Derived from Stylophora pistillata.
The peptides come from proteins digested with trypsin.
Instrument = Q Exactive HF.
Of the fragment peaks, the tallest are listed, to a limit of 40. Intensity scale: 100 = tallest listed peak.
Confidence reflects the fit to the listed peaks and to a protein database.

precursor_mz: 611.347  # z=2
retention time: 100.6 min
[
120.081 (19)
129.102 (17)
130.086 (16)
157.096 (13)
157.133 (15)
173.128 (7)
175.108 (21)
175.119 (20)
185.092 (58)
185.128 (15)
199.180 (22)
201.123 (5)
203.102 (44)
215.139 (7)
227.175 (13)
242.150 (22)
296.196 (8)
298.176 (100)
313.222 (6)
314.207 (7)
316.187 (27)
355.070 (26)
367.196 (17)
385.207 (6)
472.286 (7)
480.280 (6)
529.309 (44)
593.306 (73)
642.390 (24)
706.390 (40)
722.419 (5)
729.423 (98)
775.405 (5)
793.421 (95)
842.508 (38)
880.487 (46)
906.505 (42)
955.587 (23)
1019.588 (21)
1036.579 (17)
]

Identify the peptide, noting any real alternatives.
TTLLSLGTM[Oxidation]IR
Estimated probability: 99%

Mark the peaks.
175.119 = y1+ +R | 593.306 = y5+ | 706.390 = y6+ +L | 793.421 = y7+ +S | 906.505 = y8+ +L | 1019.588 = y9+ +L | 203.102 = b2+ +TT | 316.187 = b3+ +L | 472.286 = y4-CH4SO+ | 529.309 = y5-CH4SO+ | 642.390 = y6-CH4SO+ | 729.423 = y7-CH4SO+ | 775.405 = y7-H2O+ | 842.508 = y8-CH4SO+ | 955.587 = y9-CH4SO+ | 185.092 = b2-H2O+ | 298.176 = b3-H2O+ | 175.108 = a2+ | 173.128 = int LS-CO | 199.180 = int LL-CO | 201.123 = int LS | 215.139 = int TL | 227.175 = int LL | 296.196 = int LLS-H2O | 314.207 = int LLS

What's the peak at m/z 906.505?
The ion observed at m/z 906.505 is y8+. It represents the last 8 residues (LSLGTMIR), charge 1+.

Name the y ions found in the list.
y1, y5, y6, y7, y8 and y9.

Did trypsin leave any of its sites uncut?
No missed cleavages.

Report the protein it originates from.
Apolipophorin (2, A0A2B4RUI0), residues 446 to 456.